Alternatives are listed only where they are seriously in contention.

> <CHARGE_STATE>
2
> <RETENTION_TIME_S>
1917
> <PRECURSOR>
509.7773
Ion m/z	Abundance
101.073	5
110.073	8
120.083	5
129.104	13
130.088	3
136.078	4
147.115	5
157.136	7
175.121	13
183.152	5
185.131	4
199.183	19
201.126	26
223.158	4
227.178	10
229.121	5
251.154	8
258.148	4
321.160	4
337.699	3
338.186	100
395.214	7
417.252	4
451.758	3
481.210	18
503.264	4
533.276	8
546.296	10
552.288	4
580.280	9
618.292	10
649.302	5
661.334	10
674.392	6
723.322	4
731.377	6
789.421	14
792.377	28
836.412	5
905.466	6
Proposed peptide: ILMQTQER
Conf.: 99%
Alternatives: -
Calculated mass: 1017.5277 Da
Mass error: +12.1 ppm
Explained intensity: 24%
Bond coverage: 5 of 7
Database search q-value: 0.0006
Protein match: S41 family peptidase (RAK27_17835, A0AAW9JUJ5)
Taxon: Carnobacterium maltaromaticum
Measured neutral mass: 1017.540 Da
Order not shown by the fragments: T5-E7
Fragment ions: 175.12 = y1 +R | 533.28 = y4 +TQE | 661.33 = y5 +Q | 792.38 = y6 +M | 905.47 = y7 +L | 227.18 = b2 +IL | 199.18 = a2 | 101.07 = Q immonium
Probable second peptide in the scan: HLDDVSQLDNNQK, charge 3, m/z 509.25; its peaks: 147.12 = y1 | 251.15 = b2 | 481.21 = b4 | 503.26 = y4 | 580.28 = b5 | 618.29 = y5 | 731.38 = y6

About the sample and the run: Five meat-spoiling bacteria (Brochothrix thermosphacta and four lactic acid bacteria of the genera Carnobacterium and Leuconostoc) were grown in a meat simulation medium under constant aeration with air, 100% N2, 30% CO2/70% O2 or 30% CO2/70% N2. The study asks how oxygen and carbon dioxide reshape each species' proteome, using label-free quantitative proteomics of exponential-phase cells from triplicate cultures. The sample: material: bacterial cells; medium: meat simulation medium; time: exponential growth phase. Digestion enzyme: trypsin. Instrument: Q Exactive HF-X, HCD.